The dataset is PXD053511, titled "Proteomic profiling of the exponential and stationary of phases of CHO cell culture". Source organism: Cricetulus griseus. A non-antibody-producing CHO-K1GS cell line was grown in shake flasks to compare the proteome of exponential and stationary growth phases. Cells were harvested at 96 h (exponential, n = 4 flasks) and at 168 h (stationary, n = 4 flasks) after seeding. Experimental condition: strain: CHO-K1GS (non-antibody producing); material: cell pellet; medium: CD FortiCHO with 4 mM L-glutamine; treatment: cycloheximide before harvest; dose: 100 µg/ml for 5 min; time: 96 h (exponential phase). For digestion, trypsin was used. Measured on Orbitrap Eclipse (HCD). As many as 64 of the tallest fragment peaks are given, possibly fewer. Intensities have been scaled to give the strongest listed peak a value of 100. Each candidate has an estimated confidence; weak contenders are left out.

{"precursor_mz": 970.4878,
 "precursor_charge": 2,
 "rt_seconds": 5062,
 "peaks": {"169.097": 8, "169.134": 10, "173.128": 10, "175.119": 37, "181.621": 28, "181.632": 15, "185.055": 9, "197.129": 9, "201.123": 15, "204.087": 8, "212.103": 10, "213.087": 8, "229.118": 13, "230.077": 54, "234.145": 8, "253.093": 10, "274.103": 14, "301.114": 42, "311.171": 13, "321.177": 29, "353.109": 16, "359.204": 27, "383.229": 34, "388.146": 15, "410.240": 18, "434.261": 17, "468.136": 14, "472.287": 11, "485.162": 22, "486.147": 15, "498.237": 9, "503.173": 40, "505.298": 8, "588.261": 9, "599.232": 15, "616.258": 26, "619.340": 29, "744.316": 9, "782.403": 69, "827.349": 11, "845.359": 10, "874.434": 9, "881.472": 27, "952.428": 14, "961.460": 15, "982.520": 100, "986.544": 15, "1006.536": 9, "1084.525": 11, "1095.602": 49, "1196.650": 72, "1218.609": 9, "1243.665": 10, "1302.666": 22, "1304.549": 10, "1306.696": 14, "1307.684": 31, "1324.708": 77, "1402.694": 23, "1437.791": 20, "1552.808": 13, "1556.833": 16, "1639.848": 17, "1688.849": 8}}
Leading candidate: DNASDIQTLTVYNALSSK
Assignment confidence: almost certain
Mods: none | Chemical formula: C82H134N22O32 | Precursor mass error: +3.9 ppm | Taxon: Cricetulus griseus
Peak assignments: 234.145 -> y2; 321.177 -> y3; 434.261 -> y4; 505.298 -> y5; 619.340 -> y6; 782.403 -> y7; 881.472 -> y8; 982.520 -> y9; 1095.602 -> y10; 1196.650 -> y11; 1324.708 -> y12; 1437.791 -> y13; 1552.808 -> y14; 1639.848 -> y15; 230.077 -> b2; 301.114 -> b3; 388.146 -> b4; 503.173 -> b5; 616.258 -> b6; 744.316 -> b7; 845.359 -> b8; 1306.696 -> y12-H2O; 1307.684 -> y12-NH3; 485.162 -> b5-H2O; 486.147 -> b5-NH3; 599.232 -> b6-NH3; 827.349 -> b8-H2O; 588.261 -> a6; 173.128 -> int. TV-CO; 201.123 -> int. TV; 229.118 -> int. DI; 274.103 -> int. ASD